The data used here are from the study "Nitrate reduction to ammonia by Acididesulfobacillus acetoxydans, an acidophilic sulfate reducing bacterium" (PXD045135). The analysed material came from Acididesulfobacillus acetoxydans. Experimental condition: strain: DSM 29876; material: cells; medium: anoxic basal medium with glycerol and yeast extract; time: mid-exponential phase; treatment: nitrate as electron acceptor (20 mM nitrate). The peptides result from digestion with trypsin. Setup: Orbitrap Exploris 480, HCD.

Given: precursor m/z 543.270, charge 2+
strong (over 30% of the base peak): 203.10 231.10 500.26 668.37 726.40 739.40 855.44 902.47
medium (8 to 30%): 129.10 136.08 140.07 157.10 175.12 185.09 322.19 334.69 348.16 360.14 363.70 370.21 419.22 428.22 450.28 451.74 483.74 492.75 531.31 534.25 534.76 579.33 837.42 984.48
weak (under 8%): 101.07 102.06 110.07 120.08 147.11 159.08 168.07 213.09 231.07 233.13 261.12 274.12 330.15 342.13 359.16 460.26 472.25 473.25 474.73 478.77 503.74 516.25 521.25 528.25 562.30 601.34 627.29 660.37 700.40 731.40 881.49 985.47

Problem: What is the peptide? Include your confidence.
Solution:
1) TEEFEKFR, probability 99%

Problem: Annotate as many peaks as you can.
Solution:
y1 +R	175.12
y2 +F	322.19
y3 +K	450.28
y4 +E	579.33
y5 +F	726.40
y5(2+)	363.70
y6 +E	855.44
y6(2+)	428.22
y7 +E	984.48
y7(2+)	492.75
b2 +TE	231.10
b3 +E	360.14
y4-17	562.30
y6-18	837.42
y6-18(2+)	419.22
y7-18(2+)	483.74
b2-18	213.09
b3-18	342.13
a2	203.10
Imm-E	102.06
Imm-F	120.08
Another precursor seems to contribute: SPYAHAWVR, 2+, precursor 543.78. Ions: b2 185.09, b3 348.16, y4 531.31, y5 668.37, y6 739.40, y7 902.47